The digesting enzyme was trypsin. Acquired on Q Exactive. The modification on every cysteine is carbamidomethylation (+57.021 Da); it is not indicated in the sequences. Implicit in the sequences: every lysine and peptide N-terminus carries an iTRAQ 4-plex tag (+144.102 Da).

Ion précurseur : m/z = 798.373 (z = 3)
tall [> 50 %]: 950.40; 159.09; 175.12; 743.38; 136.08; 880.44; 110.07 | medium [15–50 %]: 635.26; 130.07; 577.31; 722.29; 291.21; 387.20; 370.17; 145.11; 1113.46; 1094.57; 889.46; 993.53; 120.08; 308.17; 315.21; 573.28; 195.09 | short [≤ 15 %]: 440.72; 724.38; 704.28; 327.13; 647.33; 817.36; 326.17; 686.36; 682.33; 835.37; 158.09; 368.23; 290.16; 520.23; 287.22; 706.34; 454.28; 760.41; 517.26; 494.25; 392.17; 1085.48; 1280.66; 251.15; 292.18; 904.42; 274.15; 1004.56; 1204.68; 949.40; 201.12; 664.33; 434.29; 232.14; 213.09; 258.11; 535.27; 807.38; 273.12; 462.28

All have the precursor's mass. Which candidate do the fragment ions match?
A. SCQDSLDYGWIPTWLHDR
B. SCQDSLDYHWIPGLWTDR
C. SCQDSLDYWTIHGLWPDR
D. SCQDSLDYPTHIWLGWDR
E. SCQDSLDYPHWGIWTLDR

C - SCQDSLDYWTIHGLWPDR. Matched b and y ions by option: 10 for A, 10 for B, 18 for C, 10 for D and 10 for E.

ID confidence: 0.99
Labelled peaks: H immonium (110.07) | Y immonium (136.08) | whole tag (145.11) | y1-NH3 (158.09) | W immonium (159.09) | y1 (175.12) | int. HG (195.09) | int. SL (201.12) | int. PD (213.09) | b1 (232.14) | int. IH (251.15) | y2-NH3 (273.12) | int. IHG (308.17) | y3-NH3 (370.17) | y3 (387.20) | b2 (392.17) | y7++ (440.72) | int. HGLW (494.25) | b3 (520.23) | y4 (573.28) | b4 (635.26) | y5 (686.36) | b5-H2O (704.28) | b5 (722.29) | y6 (743.38) | b6-H2O (817.36) | b6 (835.37) | y7 (880.44) | b7 (950.40) | y8 (993.53) | y9 (1094.57) | b8 (1113.46) | y10 (1280.66)